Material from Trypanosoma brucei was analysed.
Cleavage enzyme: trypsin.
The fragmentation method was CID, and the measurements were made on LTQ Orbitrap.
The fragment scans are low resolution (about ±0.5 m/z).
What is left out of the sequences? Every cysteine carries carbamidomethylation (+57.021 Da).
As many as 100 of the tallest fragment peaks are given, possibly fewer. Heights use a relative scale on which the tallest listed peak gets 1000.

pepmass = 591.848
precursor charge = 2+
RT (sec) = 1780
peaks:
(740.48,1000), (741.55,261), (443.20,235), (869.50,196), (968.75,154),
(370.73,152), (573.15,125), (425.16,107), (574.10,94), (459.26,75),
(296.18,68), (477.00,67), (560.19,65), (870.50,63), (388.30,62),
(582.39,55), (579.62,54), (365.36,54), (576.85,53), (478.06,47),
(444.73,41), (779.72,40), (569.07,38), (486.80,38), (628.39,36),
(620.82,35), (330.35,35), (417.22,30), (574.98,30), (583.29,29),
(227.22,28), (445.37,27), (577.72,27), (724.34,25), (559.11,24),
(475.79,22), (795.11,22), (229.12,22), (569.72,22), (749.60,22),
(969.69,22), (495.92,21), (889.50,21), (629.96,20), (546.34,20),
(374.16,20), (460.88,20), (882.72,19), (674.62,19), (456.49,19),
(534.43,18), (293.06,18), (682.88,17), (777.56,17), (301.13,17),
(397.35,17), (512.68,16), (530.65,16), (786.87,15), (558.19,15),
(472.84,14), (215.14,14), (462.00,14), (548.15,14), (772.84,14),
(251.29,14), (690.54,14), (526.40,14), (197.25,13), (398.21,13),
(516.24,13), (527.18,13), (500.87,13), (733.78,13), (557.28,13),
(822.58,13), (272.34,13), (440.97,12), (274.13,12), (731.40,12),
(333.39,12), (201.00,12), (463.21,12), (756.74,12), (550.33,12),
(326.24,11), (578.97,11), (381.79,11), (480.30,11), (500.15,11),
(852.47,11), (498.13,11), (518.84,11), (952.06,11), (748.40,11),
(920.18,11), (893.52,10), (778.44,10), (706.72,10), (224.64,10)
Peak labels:
- b3-H2O, 296.18
- y7++, 370.73
- y3, 388.30
- b4-H2O, 425.16
- b4, 443.20
- y4, 459.26
- b7, 724.34
- y7, 740.48
- y7 13C, 741.55
- y8, 869.50
- y8 13C, 870.50
- y9, 968.75
- y9 13C, 969.69
Assignment: LTVEPALANVR
Posterior probability: 0.99
Modified residues: none | Molecular formula: C52H91N15O16 | Calculated mass: 1181.6768 Da | Backbone bonds with an ion: 5 of 10 | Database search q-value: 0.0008 | Protein's organism: Trypanosoma brucei | Observed mass: 1181.681 Da | Order not shown by the fragments: L1-T2, P5-L7, N9-R11